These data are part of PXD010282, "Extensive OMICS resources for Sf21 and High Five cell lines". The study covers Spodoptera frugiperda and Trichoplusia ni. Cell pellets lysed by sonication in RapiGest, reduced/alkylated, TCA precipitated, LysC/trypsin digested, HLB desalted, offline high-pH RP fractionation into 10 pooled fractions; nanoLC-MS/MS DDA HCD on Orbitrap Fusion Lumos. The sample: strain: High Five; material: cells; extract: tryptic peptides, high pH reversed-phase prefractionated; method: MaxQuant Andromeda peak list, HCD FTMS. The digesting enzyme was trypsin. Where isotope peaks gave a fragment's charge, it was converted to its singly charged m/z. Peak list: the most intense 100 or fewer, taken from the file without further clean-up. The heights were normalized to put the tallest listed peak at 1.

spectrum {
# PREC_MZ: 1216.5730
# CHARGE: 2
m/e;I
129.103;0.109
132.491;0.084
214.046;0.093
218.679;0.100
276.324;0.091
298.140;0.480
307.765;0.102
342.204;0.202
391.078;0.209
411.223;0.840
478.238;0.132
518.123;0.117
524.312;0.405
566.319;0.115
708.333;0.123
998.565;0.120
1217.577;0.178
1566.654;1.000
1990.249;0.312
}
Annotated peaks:
129.103	y1-H2O
298.140	b3
342.204	int(ILD)
411.223	b4
478.238	y4
524.312	b5
566.319	b10-H2O^2
708.333	y6
1566.654	y13
Best match: SN[Ammonia-loss]IILDVKPWDDETDMVAMEK
Match probability: 0.40
Other candidates: something else - 0.60
Measured neutral mass: 2431.131 Da